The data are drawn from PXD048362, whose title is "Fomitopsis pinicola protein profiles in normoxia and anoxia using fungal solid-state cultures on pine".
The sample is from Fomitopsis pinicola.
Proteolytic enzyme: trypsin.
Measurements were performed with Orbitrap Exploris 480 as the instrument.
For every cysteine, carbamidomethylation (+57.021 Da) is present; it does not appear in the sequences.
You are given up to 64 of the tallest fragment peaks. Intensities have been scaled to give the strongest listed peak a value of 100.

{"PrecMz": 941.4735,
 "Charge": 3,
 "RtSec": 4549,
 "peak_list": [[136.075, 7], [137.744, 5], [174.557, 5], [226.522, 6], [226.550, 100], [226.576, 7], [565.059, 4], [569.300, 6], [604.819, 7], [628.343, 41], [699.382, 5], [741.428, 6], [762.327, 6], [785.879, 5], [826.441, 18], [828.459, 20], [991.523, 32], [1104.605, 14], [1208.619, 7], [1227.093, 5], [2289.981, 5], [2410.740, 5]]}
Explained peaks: 628.343 y5, 741.428 y6, 828.459 y7, 991.523 y8, 1104.605 y9, 826.441 b8, 569.300 b11 2+, 1208.619 b12, 604.819 b12 2+, 785.879 b15-NH3 2+, 136.075 imm(Y)
Candidate sequences:
1. KELGQAAQPDVAYDTMIYSIPEVQR, fairly confident, 90%
Mass error: +1.1 ppm
Matched intensity: 52%
Precursor neutral mass: 2821.399 Da